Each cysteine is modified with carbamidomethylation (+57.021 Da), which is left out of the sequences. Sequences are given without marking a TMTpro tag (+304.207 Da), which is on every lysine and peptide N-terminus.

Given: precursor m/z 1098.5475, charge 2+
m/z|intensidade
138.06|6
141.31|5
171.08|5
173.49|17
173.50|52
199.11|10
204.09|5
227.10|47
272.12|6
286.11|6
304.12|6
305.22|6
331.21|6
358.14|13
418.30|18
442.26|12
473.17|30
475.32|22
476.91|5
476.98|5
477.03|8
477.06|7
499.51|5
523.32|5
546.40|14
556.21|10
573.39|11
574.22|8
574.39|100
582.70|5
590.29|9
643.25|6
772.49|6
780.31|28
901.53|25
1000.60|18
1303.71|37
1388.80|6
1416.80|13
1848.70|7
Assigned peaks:
y7	780.31
b1	418.30
b2	475.32
b3	574.39
b5	772.49
b6	901.53
b7	1000.60
b10	1303.71
b11	1416.80
a3	546.40
a11	1388.80
int(PT)	199.11
int(PE)	227.10
int(STD-H2O)	286.11
int(STD)	304.12
int(PEM)	358.14
int(PEMD)	473.17
int(PEMDT)	574.22
tag ion	305.22
What it could be: {"LGVPTEVSTDIPEMDTST": 0.90}
PTMs: only the fixed ones; Elemental formula: C87[13C]7H155N19[15N]2O36S; Precursor error: -1.6 ppm; Bond coverage: 8 of 17; Neutral mass: 2195.080 Da; Stretches of unproven order: P4-T5, S8-D10, P12-T18

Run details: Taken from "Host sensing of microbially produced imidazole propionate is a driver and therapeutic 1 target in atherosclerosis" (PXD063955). Source organism: Mus musculus. The peptides result from digestion with trypsin. Fragmentation was carried out by HCD, with Orbitrap Fusion as the instrument.